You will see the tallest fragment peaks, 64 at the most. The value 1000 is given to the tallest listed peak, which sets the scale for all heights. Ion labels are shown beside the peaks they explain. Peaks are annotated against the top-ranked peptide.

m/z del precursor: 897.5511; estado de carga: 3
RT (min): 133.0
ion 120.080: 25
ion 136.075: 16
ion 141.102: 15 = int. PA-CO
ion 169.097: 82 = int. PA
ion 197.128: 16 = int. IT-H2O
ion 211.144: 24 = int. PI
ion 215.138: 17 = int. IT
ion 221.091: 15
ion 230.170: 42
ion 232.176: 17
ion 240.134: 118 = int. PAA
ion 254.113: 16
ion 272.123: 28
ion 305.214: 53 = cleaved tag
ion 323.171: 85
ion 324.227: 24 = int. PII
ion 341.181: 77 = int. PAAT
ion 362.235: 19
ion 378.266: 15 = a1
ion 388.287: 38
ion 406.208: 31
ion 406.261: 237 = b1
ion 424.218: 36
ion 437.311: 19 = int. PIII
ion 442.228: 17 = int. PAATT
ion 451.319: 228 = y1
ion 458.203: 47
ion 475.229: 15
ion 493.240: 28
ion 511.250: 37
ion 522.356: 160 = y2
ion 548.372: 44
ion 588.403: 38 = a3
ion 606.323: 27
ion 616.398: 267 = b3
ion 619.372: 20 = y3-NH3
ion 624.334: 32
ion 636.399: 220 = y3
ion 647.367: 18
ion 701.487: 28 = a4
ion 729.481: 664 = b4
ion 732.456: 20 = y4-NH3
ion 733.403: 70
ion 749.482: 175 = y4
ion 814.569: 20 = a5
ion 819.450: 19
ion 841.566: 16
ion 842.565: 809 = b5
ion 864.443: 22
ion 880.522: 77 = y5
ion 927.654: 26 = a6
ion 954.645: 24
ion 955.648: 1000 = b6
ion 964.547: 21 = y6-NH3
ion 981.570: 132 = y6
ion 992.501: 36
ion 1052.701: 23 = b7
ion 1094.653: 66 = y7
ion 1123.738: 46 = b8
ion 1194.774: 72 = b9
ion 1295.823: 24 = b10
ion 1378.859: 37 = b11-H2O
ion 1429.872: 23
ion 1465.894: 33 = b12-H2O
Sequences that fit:
1) (tmtpro)-TPIIIIPAATTSLITMLNAK(tmtpro): 99%
PTMs: a TMTpro tag on the N-terminus and a TMTpro tag on K20
Chemical formula: C111[13C]14H218N24[15N]4O33S
Mass error: +0.1 ppm
Explained intensity: 86%
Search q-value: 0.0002
Neutral mass: 2689.631 Da

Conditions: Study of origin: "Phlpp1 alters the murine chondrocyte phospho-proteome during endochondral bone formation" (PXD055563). This sample is of Mus musculus origin. The sample: material: chondrocytes; extract: total protein (unenriched); fraction: 02. Protease: trypsin. Data were collected on Orbitrap Fusion Lumos.